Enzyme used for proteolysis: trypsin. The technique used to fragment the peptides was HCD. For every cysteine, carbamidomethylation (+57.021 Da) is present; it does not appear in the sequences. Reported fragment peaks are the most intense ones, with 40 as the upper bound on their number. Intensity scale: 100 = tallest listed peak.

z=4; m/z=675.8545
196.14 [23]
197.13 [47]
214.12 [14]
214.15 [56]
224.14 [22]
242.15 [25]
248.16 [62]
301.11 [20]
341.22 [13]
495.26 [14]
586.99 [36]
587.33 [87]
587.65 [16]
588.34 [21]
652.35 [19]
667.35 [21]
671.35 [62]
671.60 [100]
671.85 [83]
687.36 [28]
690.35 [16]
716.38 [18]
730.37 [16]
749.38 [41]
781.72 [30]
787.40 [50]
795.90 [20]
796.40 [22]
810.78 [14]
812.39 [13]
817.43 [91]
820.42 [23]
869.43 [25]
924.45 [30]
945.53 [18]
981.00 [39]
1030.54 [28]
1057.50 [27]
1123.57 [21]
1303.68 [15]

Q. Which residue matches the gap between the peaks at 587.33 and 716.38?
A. Taking the difference yields 129.05, in agreement with glutamate (E), residue mass 129.04.

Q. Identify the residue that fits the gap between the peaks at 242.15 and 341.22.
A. Subtraction gives 99.07, which matches the residue mass of valine (V) (99.07).

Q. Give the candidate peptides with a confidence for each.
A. QLVNGEVSDERVAPNFKTEPIETK
Reliability: 99%

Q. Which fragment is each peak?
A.
ion	m/z
y2	248.16
y5	587.33
y6	716.38
y7	817.43
y8	945.53
y11	1303.68
y11 2+	652.35
y15 3+	586.99
y17 2+	981.00
y18 2+	1030.54
y18 3+	687.36
y19 3+	730.37
y20 2+	1123.57
y20 3+	749.38
y21 3+	787.40
y22 3+	820.42
b2	242.15
b3	341.22
b2-H2O	224.14
b5-NH3	495.26
b9-H2O	924.45
b13-H2O 2+	690.35
b15-H2O 2+	795.90
b15-NH3 2+	796.40
b16-H2O 2+	869.43
a2	214.15
prec-H2O 4+	671.35
prec-NH3 4+	671.60
int(VN)	214.12
int(NGE)	301.11
prec-NH3 4+ M+1	671.85